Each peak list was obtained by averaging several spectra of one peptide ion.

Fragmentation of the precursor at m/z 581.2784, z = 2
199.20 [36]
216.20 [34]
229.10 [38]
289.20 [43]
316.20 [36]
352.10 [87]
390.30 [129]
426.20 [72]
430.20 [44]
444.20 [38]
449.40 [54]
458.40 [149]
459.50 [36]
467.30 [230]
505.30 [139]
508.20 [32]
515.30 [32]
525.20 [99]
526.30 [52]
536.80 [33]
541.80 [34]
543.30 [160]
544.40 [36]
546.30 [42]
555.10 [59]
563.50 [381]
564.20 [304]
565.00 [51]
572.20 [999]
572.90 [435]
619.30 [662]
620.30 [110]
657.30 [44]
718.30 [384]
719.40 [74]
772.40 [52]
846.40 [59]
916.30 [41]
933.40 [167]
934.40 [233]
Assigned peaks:
289.20: y2
390.30: y3
505.30: y4
619.30: y5
718.30: y6
846.40: y7
933.40: y8
467.30: y8²⁺
229.10: b2
316.20: b3
444.20: b4
543.30: b5
657.30: b6
772.40: b7
458.40: y8-H2O²⁺
426.20: b4-H2O
515.30: a5
525.20: b5-H2O or y9²⁺
572.20: precursor-H2O²⁺
544.40: b5 13C
620.30: y5 13C
719.40: y6 13C
Peptide call: LDSQVNDTNR, 99%
Calculated mass: 1160.5422 Da; Intensity explained: 65%; Organism: Schizosaccharomyces pombe

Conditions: The sample derives from Schizosaccharomyces pombe. Precursor fragmentation: CID. Fragments were measured at unit resolution, so match them within 0.5 m/z.